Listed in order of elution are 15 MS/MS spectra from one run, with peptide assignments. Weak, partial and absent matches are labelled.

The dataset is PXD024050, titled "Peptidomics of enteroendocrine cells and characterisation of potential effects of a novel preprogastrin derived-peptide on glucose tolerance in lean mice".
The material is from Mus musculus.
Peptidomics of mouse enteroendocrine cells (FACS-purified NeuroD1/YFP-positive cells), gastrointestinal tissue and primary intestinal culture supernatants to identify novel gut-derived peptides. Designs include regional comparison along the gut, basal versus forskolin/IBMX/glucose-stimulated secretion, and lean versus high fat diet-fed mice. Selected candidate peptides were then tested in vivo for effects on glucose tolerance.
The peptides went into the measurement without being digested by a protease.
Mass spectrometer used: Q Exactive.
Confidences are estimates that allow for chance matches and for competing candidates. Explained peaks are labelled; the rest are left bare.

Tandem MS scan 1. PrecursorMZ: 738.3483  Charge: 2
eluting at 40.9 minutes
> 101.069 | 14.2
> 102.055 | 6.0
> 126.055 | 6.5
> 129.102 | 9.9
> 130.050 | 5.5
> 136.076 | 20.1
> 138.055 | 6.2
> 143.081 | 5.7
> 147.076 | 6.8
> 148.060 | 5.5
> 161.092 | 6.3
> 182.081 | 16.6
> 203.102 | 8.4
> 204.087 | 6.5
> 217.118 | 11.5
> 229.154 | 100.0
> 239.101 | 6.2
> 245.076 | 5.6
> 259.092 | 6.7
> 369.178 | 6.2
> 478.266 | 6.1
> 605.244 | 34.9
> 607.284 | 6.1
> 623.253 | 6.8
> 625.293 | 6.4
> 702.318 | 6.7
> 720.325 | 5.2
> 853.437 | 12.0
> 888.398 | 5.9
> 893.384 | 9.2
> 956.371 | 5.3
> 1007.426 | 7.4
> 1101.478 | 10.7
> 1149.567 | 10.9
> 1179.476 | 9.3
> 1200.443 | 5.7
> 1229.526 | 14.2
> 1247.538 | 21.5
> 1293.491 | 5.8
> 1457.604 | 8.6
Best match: no reliable match

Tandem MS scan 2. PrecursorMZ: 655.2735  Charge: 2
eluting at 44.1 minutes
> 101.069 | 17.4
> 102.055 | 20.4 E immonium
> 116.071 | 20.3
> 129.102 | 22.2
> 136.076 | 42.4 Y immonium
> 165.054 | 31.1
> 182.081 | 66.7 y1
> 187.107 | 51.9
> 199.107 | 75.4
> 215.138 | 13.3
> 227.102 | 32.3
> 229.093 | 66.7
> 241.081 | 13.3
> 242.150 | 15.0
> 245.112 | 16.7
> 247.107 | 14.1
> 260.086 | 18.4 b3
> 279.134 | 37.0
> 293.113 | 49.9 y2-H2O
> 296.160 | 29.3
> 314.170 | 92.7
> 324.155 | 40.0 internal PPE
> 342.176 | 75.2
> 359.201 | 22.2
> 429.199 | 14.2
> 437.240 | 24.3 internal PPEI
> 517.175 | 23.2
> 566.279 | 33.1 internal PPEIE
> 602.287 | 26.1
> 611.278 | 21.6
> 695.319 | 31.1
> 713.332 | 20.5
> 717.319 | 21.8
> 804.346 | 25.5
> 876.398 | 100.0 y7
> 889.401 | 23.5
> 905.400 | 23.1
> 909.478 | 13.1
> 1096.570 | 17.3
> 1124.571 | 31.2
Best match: GDSSSPPEIEEY, probability 70% or something unlisted, probability 30%

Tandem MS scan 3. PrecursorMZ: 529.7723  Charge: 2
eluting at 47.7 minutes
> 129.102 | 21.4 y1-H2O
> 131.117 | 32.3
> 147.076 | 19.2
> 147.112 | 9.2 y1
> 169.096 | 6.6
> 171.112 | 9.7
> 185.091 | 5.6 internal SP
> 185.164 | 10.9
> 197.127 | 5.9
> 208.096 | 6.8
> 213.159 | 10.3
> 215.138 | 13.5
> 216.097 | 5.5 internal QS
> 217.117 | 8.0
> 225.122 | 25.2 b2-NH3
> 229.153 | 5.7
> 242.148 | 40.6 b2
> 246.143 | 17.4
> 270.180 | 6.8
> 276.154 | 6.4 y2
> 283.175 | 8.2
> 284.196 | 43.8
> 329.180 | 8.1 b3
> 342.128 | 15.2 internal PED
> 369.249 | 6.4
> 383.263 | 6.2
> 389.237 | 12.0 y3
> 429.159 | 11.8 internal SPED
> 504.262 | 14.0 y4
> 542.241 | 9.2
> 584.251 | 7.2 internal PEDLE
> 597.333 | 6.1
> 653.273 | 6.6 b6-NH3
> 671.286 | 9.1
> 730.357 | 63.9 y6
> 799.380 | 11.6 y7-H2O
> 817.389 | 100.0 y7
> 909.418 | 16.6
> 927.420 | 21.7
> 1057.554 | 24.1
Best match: IQSPEDLEK, probability 98%

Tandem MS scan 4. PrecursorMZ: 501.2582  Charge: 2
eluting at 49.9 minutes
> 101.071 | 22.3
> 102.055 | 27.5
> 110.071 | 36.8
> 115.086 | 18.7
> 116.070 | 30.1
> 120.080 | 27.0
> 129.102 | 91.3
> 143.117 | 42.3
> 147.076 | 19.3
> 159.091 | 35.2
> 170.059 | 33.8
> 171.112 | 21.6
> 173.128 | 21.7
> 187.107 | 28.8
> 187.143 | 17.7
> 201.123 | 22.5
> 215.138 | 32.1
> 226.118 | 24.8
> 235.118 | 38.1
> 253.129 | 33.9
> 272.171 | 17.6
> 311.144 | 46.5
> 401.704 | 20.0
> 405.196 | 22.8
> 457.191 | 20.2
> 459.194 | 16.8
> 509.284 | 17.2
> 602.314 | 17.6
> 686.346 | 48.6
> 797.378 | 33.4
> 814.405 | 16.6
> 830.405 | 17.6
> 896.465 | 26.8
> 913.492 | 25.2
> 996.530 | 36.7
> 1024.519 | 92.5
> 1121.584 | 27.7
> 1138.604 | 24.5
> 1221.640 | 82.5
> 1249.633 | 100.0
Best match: none found

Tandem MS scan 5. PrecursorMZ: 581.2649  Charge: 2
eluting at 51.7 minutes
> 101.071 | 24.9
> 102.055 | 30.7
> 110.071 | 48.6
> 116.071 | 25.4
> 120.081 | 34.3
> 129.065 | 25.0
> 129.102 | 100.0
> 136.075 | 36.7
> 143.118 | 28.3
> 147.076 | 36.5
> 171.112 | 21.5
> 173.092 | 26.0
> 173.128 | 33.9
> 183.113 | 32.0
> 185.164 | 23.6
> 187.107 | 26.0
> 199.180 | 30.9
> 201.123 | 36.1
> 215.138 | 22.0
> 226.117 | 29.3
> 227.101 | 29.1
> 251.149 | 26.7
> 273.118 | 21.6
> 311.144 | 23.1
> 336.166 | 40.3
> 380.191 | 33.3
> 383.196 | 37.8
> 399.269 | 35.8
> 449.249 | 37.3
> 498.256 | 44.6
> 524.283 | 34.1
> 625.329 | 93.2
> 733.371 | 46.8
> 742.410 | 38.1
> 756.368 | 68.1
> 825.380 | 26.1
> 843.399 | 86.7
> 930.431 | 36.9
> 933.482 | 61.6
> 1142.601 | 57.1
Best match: unknown

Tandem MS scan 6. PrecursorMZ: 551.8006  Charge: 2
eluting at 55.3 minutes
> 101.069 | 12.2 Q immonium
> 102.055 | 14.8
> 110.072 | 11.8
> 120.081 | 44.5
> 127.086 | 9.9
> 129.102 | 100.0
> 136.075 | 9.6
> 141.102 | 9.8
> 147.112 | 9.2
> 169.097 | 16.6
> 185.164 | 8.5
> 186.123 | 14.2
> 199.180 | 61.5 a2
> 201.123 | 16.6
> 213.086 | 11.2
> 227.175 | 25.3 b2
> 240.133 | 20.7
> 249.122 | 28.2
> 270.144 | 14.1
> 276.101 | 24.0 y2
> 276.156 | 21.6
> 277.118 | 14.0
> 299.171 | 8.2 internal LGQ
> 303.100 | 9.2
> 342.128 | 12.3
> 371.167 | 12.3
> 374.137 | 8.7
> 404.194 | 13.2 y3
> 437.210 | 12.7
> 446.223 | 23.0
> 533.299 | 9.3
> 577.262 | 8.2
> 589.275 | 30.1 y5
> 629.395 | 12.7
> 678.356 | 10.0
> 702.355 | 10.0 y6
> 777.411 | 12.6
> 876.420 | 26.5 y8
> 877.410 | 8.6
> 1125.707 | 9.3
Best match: LLSSLGQKPC[Carbamidomethyl], probability 90%

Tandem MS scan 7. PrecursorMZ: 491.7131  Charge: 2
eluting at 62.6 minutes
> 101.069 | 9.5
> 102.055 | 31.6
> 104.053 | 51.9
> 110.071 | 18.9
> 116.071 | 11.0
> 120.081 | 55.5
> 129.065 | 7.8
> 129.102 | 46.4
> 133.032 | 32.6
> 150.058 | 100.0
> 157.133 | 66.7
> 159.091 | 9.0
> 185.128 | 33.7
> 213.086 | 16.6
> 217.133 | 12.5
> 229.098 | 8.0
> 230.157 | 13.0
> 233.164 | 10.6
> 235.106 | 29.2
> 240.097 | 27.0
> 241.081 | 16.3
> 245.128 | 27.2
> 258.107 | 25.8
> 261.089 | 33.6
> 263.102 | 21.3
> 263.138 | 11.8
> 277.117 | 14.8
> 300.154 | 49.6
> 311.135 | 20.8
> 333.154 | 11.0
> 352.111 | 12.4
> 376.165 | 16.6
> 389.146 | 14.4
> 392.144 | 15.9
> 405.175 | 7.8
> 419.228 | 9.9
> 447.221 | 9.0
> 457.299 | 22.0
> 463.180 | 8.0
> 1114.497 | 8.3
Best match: no peptide assigned

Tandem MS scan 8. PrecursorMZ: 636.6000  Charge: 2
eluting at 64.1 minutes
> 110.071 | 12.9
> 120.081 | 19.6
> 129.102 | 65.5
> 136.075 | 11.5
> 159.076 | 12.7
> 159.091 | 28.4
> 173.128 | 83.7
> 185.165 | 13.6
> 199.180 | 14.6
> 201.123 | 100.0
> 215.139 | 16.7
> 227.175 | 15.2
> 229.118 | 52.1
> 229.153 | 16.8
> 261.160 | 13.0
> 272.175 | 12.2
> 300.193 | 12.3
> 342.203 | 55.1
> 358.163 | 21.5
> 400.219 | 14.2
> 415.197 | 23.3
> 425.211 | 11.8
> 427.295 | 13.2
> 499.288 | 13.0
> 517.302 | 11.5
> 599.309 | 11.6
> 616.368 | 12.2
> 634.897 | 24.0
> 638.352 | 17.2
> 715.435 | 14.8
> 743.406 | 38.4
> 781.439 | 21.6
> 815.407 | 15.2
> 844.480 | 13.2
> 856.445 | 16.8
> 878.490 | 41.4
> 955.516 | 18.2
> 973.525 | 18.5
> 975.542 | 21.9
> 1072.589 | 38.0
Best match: not identified
Several fragments fit a peptide of similar m/z: TVVEEVVDGKVV [z=2] - b2 201.123, b3 300.193, y5 517.302, y6 616.368, y7 715.435, y8 844.480, y9 973.525, y10 1072.589

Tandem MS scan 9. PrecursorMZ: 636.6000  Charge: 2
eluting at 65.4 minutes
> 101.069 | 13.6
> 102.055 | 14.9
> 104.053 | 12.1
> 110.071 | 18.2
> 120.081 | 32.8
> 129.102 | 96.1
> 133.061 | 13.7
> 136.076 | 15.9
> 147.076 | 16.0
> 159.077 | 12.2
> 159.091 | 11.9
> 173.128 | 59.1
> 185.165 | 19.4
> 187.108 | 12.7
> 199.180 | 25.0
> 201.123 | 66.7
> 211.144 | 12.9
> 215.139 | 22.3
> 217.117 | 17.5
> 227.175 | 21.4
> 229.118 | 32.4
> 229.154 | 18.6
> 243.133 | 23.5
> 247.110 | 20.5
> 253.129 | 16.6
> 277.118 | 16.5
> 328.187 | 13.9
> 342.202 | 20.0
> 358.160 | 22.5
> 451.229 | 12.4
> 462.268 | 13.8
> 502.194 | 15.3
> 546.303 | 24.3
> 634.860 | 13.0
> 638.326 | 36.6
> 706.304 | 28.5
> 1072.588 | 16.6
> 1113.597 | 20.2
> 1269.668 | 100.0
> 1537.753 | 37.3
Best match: none found

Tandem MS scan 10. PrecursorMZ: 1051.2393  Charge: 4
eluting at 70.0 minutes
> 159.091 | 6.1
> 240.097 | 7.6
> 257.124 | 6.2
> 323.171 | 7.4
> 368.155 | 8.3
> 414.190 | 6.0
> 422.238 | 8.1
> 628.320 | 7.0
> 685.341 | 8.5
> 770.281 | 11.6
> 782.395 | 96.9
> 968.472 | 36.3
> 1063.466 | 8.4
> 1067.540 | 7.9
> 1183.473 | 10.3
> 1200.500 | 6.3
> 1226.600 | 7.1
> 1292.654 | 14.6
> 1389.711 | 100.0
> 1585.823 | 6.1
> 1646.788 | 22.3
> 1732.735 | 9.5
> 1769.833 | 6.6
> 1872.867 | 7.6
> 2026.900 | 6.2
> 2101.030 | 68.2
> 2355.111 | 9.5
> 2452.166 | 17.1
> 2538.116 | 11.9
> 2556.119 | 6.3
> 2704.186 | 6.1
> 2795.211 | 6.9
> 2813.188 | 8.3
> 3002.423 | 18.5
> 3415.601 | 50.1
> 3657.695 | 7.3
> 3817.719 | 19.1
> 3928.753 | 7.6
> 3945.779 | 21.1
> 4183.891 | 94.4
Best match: no confident match

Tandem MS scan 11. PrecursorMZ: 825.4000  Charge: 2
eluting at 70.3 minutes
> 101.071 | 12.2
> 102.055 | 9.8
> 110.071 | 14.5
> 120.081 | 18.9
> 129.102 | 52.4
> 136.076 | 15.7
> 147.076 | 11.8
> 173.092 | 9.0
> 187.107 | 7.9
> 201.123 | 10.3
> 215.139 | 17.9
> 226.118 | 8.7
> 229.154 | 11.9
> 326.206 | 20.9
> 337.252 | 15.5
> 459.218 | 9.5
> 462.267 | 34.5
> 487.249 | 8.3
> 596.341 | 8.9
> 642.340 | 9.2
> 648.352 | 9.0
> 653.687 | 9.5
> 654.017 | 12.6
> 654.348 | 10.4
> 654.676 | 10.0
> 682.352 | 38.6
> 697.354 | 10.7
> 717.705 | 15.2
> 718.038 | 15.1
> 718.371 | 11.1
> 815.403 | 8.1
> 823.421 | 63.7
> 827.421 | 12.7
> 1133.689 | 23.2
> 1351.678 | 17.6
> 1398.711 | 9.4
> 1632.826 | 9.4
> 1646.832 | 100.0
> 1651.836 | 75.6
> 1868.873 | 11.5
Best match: no reliable match

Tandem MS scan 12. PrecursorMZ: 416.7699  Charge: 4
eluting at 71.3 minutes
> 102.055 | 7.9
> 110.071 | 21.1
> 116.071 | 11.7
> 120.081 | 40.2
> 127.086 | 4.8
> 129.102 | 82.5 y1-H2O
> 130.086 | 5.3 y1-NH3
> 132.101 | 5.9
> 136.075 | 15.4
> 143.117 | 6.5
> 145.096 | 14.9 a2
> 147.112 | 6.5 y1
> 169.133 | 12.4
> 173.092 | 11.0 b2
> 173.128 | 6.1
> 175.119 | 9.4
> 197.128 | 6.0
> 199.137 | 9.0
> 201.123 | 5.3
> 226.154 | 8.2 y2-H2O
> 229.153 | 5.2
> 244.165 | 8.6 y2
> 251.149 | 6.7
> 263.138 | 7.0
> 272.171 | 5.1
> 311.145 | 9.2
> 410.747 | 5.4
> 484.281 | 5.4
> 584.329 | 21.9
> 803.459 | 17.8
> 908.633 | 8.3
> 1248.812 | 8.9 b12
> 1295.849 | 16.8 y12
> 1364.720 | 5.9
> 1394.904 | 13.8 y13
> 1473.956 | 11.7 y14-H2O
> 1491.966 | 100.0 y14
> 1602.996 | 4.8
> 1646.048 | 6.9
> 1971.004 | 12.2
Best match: ATPVKKAKKKPAATPK, probability 90%

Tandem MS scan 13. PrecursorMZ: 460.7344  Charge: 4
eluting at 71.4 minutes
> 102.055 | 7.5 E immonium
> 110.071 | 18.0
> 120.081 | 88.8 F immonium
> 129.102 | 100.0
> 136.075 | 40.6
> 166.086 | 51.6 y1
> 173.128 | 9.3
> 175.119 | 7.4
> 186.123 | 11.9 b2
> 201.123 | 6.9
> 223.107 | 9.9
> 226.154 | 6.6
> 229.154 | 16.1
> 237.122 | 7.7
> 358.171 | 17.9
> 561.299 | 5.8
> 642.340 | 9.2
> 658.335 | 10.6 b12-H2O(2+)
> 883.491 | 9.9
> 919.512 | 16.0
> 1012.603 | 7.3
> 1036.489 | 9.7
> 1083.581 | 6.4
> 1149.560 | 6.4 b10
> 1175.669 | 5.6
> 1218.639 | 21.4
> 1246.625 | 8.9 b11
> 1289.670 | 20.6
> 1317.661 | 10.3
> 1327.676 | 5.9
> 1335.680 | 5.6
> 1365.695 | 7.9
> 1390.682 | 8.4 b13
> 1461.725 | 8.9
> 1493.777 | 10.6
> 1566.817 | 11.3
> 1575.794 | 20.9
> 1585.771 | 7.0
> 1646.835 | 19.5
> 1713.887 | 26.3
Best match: KGM[Oxidation]RFSPLSEPSGQRF, probability 35% or something unlisted, probability 65%

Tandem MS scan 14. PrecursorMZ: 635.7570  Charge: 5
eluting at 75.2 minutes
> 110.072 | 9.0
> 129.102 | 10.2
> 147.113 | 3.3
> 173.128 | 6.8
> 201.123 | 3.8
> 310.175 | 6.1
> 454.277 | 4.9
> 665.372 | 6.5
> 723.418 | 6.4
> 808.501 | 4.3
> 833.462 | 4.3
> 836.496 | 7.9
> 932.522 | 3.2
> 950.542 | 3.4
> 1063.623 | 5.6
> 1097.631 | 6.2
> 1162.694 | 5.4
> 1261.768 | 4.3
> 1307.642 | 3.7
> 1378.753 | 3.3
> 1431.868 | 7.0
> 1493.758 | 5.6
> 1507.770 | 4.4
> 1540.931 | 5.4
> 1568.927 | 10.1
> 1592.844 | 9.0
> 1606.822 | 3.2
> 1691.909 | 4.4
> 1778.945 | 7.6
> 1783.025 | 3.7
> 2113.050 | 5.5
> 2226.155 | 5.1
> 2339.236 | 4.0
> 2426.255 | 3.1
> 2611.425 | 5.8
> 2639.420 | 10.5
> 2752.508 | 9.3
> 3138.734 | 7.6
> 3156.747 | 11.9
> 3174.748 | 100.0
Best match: no peptide assigned
Several fragments fit a peptide of similar m/z: RVPTPNVSVVDLTC[Carbamidomethyl]RLEKPAKY [z=4] - y2 310.175, b4 454.277, b6 665.372, b9 950.542, y11 1378.753, y13 1592.844, y14 1691.909, y15 1778.945

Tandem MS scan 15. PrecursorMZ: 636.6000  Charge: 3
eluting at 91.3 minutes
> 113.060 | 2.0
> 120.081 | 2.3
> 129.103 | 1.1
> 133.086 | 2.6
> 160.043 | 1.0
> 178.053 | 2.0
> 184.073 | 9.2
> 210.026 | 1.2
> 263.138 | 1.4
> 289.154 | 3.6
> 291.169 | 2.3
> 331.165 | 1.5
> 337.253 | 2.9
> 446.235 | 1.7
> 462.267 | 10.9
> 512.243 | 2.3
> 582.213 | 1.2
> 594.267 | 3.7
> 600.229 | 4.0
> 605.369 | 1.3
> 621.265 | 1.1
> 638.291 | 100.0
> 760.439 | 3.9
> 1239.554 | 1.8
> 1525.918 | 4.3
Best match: no reliable match